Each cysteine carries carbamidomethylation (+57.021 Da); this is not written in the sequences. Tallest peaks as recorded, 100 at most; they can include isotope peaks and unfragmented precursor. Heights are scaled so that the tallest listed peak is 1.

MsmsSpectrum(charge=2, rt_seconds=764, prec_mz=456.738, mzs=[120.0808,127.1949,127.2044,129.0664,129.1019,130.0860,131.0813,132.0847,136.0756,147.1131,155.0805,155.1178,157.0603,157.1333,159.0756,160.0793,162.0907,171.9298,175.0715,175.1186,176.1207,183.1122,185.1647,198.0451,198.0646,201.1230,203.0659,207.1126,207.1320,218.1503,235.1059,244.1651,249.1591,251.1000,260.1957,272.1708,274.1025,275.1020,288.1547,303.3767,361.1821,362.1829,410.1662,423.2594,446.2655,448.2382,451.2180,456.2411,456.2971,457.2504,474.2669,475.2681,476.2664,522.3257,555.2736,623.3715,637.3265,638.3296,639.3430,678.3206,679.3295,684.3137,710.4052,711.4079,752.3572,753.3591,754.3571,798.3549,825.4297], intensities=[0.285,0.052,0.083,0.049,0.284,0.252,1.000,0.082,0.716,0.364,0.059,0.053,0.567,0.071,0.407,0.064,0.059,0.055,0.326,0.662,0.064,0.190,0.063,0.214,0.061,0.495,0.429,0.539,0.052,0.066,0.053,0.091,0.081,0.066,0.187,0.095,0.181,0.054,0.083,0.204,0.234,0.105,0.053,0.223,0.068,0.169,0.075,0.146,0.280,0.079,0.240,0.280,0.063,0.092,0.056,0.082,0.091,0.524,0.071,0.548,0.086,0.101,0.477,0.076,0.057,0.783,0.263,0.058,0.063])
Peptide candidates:
1. SDSTVYIK (0.99)
PTMs: none; Formula: C40H65N9O15; Calculated monoisotopic mass: 911.4600 Da; Matched intensity: 26%; Protein match: C-1-tetrahydrofolate synthase, cytoplasmic (Mthfd1, A0A2B4RHW4); Neutral mass: 911.461 Da; Order not fixed by the main ion series: none
Peaks accounted for: [(136.0756, "imm(Y)"), (710.4052, "y6"), (203.0659, "b2"), (147.1131, "y1"), (175.0715, "a2"), (129.1019, "y1-H2O"), (130.0860, "y1-NH3"), (423.2594, "y3"), (260.1957, "y2"), (522.3257, "y4"), (288.1547, "int(STV)"), (623.3715, "y5"), (711.4079, "y6 13C"), (451.2180, "int(STVY)"), (825.4297, "y7")]

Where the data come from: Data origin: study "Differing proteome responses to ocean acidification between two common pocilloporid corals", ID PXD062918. Source organism: Stylophora pistillata. The study asks how two pocilloporid corals, Stylophora pistillata and Pocillopora damicornis, adjust their proteomes to ocean acidification. Colonies were kept for about two months in seawater at control (~480 ppm), moderate (~940 ppm) or high (~2800 ppm) pCO2, and whole-body tissue was analysed by label-free quantitative proteomics with three or more replicates per species and treatment. Conditions of this sample: material: whole body tissue; treatment: seawater pCO2 ~480 ppm (control); time: 62 days; medium: seawater at 28 C; method: Q Exactive HF, label-free. Digestion enzyme: trypsin. The spectra were recorded with HCD fragmentation.